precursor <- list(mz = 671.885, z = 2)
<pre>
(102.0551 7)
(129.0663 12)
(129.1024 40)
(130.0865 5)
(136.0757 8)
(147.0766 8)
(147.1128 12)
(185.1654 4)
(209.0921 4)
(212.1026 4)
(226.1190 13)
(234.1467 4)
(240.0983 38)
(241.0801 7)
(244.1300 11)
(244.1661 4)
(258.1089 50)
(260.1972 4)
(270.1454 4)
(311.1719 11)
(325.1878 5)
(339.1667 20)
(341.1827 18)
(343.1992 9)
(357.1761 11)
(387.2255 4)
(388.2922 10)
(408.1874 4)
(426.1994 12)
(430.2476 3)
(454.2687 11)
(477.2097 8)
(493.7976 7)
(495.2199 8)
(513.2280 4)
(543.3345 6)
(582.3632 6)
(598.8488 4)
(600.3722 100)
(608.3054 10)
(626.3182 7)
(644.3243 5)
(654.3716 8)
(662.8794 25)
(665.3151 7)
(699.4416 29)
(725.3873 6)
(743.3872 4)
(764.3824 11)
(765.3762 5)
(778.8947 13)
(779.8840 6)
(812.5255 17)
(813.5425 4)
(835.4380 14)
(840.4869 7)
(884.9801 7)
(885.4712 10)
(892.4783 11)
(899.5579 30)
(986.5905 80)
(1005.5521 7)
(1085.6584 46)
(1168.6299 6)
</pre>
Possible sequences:
* EQVSSLVPDKIK	99%
Theoretical neutral mass: 1341.7504 Da
Explained intensity: 73%
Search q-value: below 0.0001
From protein: Gliding motility-associated protein GldM (Celly_0757, F0RCB2)
Location: 145-156
Peak labels:
m/z 147.11: y1
m/z 260.20: y2
m/z 388.29: y3
m/z 600.37: y5
m/z 699.44: y6
m/z 812.53: y7
m/z 899.56: y8
m/z 986.59: y9
m/z 493.80: y9(2+)
m/z 1085.66: y10
m/z 543.33: y10(2+)
m/z 258.11: b2
m/z 357.18: b3
m/z 644.32: b6
m/z 743.39: b7
m/z 129.10: y1-H2O
m/z 130.09: y1-NH3
m/z 582.36: y5-H2O
m/z 598.85: y11-NH3(2+)
m/z 240.10: b2-H2O
m/z 241.08: b2-NH3
m/z 339.17: b3-H2O
m/z 426.20: b4-H2O
m/z 513.23: b5-H2O
m/z 626.32: b6-H2O
m/z 725.39: b7-H2O
m/z 102.06: a1
m/z 662.88: precursor-H2O(2+)
m/z 244.13: int DK
m/z 341.18: int PDK
m/z 387.23: int VSSL
m/z 454.27: int PDKI

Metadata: Species listed for the study: Cellulophaga lytica and Pseudosulfitobacter pseudonitzschiae. Sample details: material: cells from agar colonies; medium: RMAR agar (1.2% agar). Proteolysis: trypsin. Spectra were acquired by HCD fragmentation; the instrument was Orbitrap Exploris 480.